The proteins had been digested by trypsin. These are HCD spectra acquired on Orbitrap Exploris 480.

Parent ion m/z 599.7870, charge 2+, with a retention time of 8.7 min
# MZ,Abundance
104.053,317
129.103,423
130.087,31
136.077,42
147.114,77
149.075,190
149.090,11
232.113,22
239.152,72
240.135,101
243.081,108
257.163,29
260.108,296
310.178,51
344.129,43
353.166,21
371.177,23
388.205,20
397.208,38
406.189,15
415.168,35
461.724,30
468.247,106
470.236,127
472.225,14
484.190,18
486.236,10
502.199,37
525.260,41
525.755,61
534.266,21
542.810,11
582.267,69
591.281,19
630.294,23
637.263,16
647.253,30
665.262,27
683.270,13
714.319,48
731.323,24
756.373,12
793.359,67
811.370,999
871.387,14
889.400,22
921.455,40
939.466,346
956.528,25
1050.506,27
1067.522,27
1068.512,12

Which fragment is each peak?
[(104.053, "imm(M)"), (129.103, "y1-H2O"), (130.087, "y1-NH3"), (136.077, "imm(Y)"), (147.114, "y1"), (232.113, "a2"), (243.081, "b2-NH3"), (257.163, "int. QK"), (260.108, "b2"), (310.178, "y2"), (344.129, "int. PMD"), (371.177, "b3-NH3"), (388.205, "b3"), (397.208, "y3"), (406.189, "y7^2"), (415.168, "int. PMDA"), (461.724, "y8-NH3^2"), (468.247, "y4"), (470.236, "y8^2"), (472.225, "int. KPMD"), (502.199, "int. PMDAS"), (525.260, "y9-H2O^2"), (525.755, "y9-NH3^2"), (534.266, "y9^2"), (665.262, "int. PMDASY"), (714.319, "y6"), (731.323, "b6"), (793.359, "y7-H2O"), (811.370, "y7"), (871.387, "b8-H2O"), (889.400, "b8"), (921.455, "y8-H2O"), (939.466, "y8"), (1050.506, "y9-NH3"), (1067.522, "y9")]

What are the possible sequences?
MQKPMDASYK
ID confidence: 0.99

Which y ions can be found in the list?
y1, y2, y3, y4, y6, y7, y8 and y9.